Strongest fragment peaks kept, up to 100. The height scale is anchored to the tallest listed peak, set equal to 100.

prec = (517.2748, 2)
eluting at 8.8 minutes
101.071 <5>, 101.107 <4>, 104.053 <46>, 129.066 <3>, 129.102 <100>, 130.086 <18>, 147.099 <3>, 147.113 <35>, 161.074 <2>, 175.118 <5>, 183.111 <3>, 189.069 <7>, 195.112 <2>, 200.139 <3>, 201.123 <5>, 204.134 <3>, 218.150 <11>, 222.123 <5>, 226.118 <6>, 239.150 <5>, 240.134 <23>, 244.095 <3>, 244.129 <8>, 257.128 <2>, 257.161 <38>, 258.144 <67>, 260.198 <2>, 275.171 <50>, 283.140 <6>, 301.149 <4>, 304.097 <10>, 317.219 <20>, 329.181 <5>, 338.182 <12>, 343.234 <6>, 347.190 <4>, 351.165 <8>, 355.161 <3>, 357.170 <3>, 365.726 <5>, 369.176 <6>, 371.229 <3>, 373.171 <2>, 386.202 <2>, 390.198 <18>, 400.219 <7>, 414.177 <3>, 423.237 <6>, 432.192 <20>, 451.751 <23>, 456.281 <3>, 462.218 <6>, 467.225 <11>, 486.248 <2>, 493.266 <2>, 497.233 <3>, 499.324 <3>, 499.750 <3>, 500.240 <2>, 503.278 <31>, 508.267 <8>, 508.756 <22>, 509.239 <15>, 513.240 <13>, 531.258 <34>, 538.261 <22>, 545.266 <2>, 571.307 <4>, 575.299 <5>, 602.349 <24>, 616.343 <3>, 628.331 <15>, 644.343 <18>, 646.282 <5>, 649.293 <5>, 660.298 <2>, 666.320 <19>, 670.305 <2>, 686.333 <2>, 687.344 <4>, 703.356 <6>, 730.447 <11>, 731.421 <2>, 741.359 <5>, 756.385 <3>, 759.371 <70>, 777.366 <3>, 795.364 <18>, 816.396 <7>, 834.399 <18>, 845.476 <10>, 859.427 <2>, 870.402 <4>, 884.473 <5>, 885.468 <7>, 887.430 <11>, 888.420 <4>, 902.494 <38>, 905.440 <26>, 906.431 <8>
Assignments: 101.07 (imm. Q); 101.11 (imm. K); 104.05 (imm. M); 129.10 (y1-H2O); 130.09 (y1-NH3); 147.11 (y1); 161.07 (a2); 189.07 (b2); 244.10 (int. DQ); 244.13 (int. DK); 257.13 (b5-H2O^2); 257.16 (y2-H2O); 258.14 (y2-NH3); 275.17 (y2); 301.15 (int. GDK); 304.10 (b3); 365.73 (y6^2); 373.17 (y3-NH3); 390.20 (y3); 400.22 (int. GDKV); 414.18 (b4-H2O); 423.24 (y7^2); 432.19 (b4); 451.75 (y8^2); 456.28 (int. DKVI); 503.28 (y4); 508.27 (p-H2O^2); 508.76 (p-NH3^2); 531.26 (b5); 602.35 (y5); 644.34 (b6); 730.45 (y6); 741.36 (b7-H2O); 759.37 (b7); 845.48 (y7); 870.40 (b8-NH3); 885.47 (y8-NH3); 887.43 (b8); 902.49 (y8)
Match: MGDKVIDQK, probability 90%
PTMs: none
Elemental formula: C43H76N12O15S
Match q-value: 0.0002
Protein's organism: Akkermansia muciniphila
Precursor neutral mass: 1032.535 Da

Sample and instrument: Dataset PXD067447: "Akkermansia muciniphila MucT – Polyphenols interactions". Organism of origin: Akkermansia muciniphila ATCC BAA-835. Recorded for this sample: strain: MucT (ATCC BAA-835); material: cells; medium: basal medium; treatment: vehicle control; time: 12 h. The digestion used trypsin. Run on Orbitrap Exploris 480, fragmented with HCD.